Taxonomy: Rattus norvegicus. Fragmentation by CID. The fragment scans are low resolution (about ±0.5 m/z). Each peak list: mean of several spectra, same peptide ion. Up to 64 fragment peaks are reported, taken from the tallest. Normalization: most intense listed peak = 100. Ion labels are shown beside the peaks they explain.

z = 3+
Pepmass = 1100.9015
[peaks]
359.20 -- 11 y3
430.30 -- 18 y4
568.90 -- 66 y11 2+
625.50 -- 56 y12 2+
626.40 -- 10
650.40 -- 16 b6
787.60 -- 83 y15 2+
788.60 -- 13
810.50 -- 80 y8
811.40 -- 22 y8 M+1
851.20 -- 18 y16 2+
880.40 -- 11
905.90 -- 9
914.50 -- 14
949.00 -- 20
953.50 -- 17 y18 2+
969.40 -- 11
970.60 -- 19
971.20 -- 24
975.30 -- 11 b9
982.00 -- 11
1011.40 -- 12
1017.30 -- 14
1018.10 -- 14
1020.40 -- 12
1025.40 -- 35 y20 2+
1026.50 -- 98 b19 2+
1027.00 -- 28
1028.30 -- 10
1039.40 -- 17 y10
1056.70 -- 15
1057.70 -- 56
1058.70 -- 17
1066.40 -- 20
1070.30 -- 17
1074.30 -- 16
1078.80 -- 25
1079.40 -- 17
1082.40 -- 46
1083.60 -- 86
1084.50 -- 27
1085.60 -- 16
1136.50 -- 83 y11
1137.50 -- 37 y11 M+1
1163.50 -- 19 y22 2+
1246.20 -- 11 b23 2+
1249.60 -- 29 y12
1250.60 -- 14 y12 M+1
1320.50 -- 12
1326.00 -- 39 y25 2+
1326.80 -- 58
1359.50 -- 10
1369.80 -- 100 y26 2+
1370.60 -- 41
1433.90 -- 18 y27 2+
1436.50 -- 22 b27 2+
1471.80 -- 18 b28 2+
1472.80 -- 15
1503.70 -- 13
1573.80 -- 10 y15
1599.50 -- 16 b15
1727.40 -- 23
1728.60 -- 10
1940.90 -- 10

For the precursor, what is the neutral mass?
Neutral mass = 3 × (m/z − 1.00728) = 3299.683 Da.

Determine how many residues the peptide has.
31 amino acid residues.

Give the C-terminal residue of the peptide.
Arginine, i.e. R.

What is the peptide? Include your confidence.
Q(pyro)IPLQSPDLEFGSGFQPQVLPTQPSPVAPSR
Certainty: 99%

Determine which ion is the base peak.
m/z 1369.80 corresponds to y26 2+, i.e. the last 26 residues (SPDLEFGSGFQPQVLPTQPSPVAPSR), charge 2+.

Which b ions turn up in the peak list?
b6, b9, b15, b19, b23, b27 and b28.

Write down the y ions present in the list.
y3, y4, y8, y10, y11, y12, y15, y16, y18, y20, y22, y25, y26 and y27.

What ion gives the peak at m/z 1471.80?
The identity of the m/z 1471.80 peak is b28 2+: the first 28 residues (QIPLQSPDLEFGSGFQPQVLPTQPSPVA), charge 2+.